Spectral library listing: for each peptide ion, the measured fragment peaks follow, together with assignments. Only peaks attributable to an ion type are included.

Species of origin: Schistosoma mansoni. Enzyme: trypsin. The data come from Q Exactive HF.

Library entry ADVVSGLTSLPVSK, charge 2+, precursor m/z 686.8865
129.102 : 7 <y(1)-H2O>, 143.117 : 3 <GL-CO internal>, 147.113 : 5 <y(1)>
159.076 : 2 <a(2)>, 169.133 : 3 <PV-CO internal>, 171.113 : 2 <GL internal>
171.149 : 7 <VV-CO internal>, 187.071 : 9 <b(2)>, 187.107 : 8 <VS internal>
197.128 : 4 <PV internal>, 199.144 : 2 <VV internal>, 215.102 : 4 <DV internal>
216.134 : 4 <y(2)-H2O>, 234.144 : 20 <y(2)>, 258.144 : 11 <a(3)>
284.160 : 7 <PVS internal>, 286.139 : 44 <b(3)>, 385.208 : 4 <b(4)>
412.255 : 5 <y(4)-H2O>, 430.265 : 100 <y(4)>, 543.351 : 6 <y(5)>
630.381 : 14 <y(6)>, 731.426 : 30 <y(7)>, 844.516 : 6 <y(8)>
901.532 : 28 <y(9)>, 970.553 : 3 <y(10)-H2O>, 988.565 : 69 <y(10)>
1087.630 : 20 <y(11)>
Match probability: 99%